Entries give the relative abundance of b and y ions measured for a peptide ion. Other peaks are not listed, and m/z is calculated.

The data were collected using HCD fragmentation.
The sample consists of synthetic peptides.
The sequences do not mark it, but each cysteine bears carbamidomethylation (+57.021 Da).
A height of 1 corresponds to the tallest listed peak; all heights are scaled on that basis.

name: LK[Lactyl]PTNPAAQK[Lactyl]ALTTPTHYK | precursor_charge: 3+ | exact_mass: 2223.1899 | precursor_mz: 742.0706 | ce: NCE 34
Product m/z	Intensity	annotation
147.11	0.15	y1+
310.18	0.16	y2+
314.21	0.96	b2+
323.17	0.05	y5++
362.21	0.09	b6++
397.72	0.10	b7++
433.24	0.07	b8++
447.24	0.26	y3+
516.28	0.07	y9++
548.28	0.10	y4+
597.33	0.08	b10++
616.34	0.03	y10++
626.35	0.41	b5+
645.34	0.93	y5+
715.89	0.03	y12++
746.38	0.42	y6+
794.44	0.06	b7+
799.93	0.37	y14++
847.43	0.69	y7+
856.95	0.10	y15++
865.48	0.09	b8+
956.00	0.48	y17++
960.51	0.63	y8+
993.54	0.12	b9+
1031.55	1.00	y9+
1231.67	0.50	y10+
1264.69	0.04	b11+
1359.73	0.27	y11+
1430.76	0.37	y12+
1501.80	0.08	y13+
1598.85	0.43	y14+
1712.90	0.03	y15+
END

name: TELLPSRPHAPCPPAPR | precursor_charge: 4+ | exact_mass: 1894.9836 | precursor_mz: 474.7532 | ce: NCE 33
Product m/z	Intensity	annotation
136.59	0.01	y2++
175.12	0.20	y1+
220.63	0.03	y4++
231.10	0.41	b2+
269.16	0.20	y5++
272.17	0.08	y2+
343.21	0.05	y3+
344.18	0.18	b3+
349.18	0.01	y6++
368.20	0.01	b10+++
397.70	0.07	y7++
399.23	0.01	b7++
440.26	0.51	y4+
457.27	0.02	b4+
480.58	0.10	y13+++
501.75	0.01	y9++
516.29	0.03	b9++
518.28	0.01	y14+++
518.60	0.02	b14+++
537.31	0.73	y5+
550.28	0.01	y10++
551.80	0.04	b10++
628.33	0.01	y11++
671.84	0.05	y12++
680.35	0.02	b12++
697.35	0.06	y6+
720.37	1.00	y13++
776.91	0.10	y14++
777.40	0.07	b14++
794.40	0.16	y7+
797.45	0.01	b7+
833.45	0.01	y15++
865.43	0.02	y8+
1031.56	0.01	b9+
1099.55	0.05	y10+
1102.60	0.02	b10+
END

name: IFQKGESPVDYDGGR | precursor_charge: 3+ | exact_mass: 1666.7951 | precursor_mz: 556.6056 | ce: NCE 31
Product m/z	Intensity	annotation
175.12	0.47	y1+
232.14	0.03	y2+
261.16	0.17	b2+
284.13	0.01	y5++
289.16	0.43	y3+
389.22	0.11	b3+
391.18	0.03	y7++
395.71	0.04	b7++
404.19	0.31	y4+
439.70	0.07	y8++
444.23	0.27	b8++
483.22	0.05	y9++
517.31	0.02	b4+
567.25	0.34	y5+
574.33	0.01	b5+
640.30	0.11	y12++
682.28	1.00	y6+
703.38	0.06	b6+
704.33	0.11	y13++
777.86	0.08	y14++
781.35	0.20	y7+
790.41	0.12	b7+
878.40	0.15	y8+
965.43	0.05	y9+
1101.56	0.04	b10+
1151.50	0.03	y11+
1279.59	0.04	y12+
END

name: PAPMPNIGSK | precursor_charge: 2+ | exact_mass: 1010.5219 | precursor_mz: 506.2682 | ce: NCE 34
Product m/z	Intensity	annotation
147.11	0.12	y1+
169.10	0.27	b2+
266.15	0.11	b3+
308.18	0.04	y6++
373.70	0.64	y7++
457.74	0.16	y9++
518.29	0.02	y5+
615.35	0.07	y6+
746.39	1.00	y7+
914.48	0.88	y9+
END

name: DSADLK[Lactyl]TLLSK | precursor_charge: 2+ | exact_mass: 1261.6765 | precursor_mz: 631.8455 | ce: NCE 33
Product m/z	Intensity	annotation
147.11	0.65	y1+
203.07	0.57	b2+
234.14	0.68	y2+
274.10	0.26	b3+
347.23	0.54	y3+
389.13	0.40	b4+
437.78	0.16	y7++
460.31	0.39	y4+
561.36	0.74	y5+
761.48	1.00	y6+
874.56	0.39	y7+
989.59	0.66	y8+
1060.62	0.28	y9+
END

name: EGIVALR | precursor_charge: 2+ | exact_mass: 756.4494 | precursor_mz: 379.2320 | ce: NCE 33
Product m/z	Intensity	annotation
175.12	0.81	y1+
187.07	0.11	b2+
288.20	0.26	y2+
359.24	1.00	y3+
458.31	0.93	y4+
571.39	0.11	y5+
628.41	0.09	y6+
END

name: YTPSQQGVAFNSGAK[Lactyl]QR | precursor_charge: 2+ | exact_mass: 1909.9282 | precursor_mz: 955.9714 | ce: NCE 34
Product m/z	Intensity	annotation
175.12	0.43	y1+
265.12	0.08	b2+
303.18	0.09	y2+
503.29	0.11	y3+
631.35	0.17	y5+
718.38	0.23	y6+
823.92	0.17	y15++
832.43	0.38	y7+
979.50	0.53	y8+
1050.53	1.00	y9+
1149.60	0.18	y10+
1206.62	0.68	y11+
1334.68	0.43	y12+
1646.82	0.14	y15+
END

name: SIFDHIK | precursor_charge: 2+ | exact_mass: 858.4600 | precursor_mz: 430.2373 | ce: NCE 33
Product m/z	Intensity	annotation
147.11	0.15	y1+
201.12	0.25	b2+
260.20	0.15	y2+
330.18	0.05	y5++
386.72	0.03	y6++
397.26	0.44	y3+
512.28	0.21	y4+
600.28	0.02	b5+
659.35	1.00	y5+
772.44	0.02	y6+
END

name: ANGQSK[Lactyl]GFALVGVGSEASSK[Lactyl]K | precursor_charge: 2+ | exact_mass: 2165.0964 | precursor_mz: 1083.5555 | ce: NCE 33
Product m/z	Intensity	annotation
147.11	0.05	y1+
186.09	0.19	b2+
243.11	0.15	b3+
347.23	0.23	y2+
371.17	0.07	b4+
434.26	0.27	y3+
458.20	0.04	b5+
521.29	0.27	y4+
592.33	0.28	y5+
721.37	0.10	y6+
808.40	0.10	y7+
865.43	0.64	y8+
933.44	0.05	b9+
964.49	0.13	y9+
1021.52	1.00	y10+
1120.58	0.45	y11+
1233.67	0.30	y12+
1304.71	0.33	y13+
1451.77	0.15	y14+
1508.80	0.35	y15+
1708.91	0.07	y16+
1795.94	0.05	y17+
END

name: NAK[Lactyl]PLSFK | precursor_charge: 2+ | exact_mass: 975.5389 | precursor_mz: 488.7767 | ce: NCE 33
Product m/z	Intensity	annotation
147.11	0.14	y1+
186.09	0.09	b2+
294.18	0.12	y2+
296.18	0.02	y5++
381.21	0.33	y3+
386.20	0.28	b3+
396.24	0.06	y6++
494.30	0.08	y4+
591.35	1.00	y5+
791.47	0.26	y6+
862.50	0.05	y7+
END

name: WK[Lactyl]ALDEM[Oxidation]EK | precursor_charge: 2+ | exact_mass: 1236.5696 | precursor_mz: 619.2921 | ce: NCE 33
Product m/z	Intensity	annotation
147.11	0.23	y1+
276.16	0.06	y2+
387.20	0.32	b2+
423.19	0.14	y3+
458.24	0.14	b3+
526.25	0.03	y8++
552.23	0.15	y4+
667.26	0.21	y5+
686.35	0.01	b5+
780.34	0.31	y6+
851.38	1.00	y7+
1051.50	0.34	y8+
END